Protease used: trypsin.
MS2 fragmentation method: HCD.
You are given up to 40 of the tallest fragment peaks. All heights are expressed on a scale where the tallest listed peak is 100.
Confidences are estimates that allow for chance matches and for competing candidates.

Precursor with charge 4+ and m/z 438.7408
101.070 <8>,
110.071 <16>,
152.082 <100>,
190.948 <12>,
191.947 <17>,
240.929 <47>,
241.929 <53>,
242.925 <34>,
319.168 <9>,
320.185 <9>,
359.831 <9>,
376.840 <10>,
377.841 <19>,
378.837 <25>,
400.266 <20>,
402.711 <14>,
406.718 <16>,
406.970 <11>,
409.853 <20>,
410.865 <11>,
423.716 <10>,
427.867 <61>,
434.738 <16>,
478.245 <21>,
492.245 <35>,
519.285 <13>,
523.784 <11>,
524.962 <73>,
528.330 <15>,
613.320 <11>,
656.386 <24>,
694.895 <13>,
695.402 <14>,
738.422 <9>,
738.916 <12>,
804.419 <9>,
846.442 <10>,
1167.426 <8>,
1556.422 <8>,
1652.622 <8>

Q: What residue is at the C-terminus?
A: Residue: lysine (K).

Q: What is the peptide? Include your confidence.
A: [Acetyl]-HPSPRTQHIQQPRK, 99%

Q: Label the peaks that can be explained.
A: imm Q = 101.070, imm H = 110.071, a(1) = 152.082, y(5)-NH3²⁺ = 320.185, y(3) = 400.266, b(7)²⁺ = 423.716, b(8)²⁺ = 492.245, y(13)³⁺ = 524.962, y(4) = 528.330, y(5) = 656.386, y(11)²⁺ = 694.895, y(11)²⁺+i = 695.402, y(12)²⁺ = 738.422